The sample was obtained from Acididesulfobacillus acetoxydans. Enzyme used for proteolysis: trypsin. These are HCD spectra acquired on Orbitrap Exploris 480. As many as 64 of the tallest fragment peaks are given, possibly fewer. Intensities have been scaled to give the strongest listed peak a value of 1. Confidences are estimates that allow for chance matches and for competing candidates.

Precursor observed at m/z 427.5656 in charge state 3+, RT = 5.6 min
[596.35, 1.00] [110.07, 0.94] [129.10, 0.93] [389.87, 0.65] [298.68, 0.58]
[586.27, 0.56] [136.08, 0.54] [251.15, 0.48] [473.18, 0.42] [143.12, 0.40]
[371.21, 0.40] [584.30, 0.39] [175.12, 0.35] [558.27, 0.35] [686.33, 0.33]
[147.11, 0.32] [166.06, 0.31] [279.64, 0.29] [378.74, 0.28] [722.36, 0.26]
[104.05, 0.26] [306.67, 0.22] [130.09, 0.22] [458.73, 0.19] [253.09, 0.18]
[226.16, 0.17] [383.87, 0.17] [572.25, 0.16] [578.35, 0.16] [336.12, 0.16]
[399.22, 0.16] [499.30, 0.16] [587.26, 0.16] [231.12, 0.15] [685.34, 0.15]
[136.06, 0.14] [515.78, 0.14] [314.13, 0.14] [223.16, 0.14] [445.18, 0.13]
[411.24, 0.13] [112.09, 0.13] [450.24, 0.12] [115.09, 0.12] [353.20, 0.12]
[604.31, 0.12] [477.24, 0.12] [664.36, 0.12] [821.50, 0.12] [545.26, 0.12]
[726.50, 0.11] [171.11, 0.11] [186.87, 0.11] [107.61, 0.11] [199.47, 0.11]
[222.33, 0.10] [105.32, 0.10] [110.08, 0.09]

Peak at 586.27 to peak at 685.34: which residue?
The match is valine (V): gap 99.07, residue mass 99.07.

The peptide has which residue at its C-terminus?
Lysine, K.

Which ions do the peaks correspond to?
147.11: y1+, 371.21: y3+, 499.30: y4+, 596.35: y5+, 298.68: y5++, 515.78: y9++, 584.30: y10++, 389.87: y10+++, 251.15: b2+, 586.27: b5+, 685.34: b6+, 129.10: y1-H2O+, 130.09: y1-NH3+, 353.20: y3-H2O+, 578.35: y5-H2O+, 223.16: a2+, 558.27: a5+, 226.16: internal PK, 253.09: internal HD, 336.12: internal DGY, 473.18: internal HDGY, 110.07: immonium H, 136.08: immonium Y

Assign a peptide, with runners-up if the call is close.
IHDGYVPKHSK (0.99)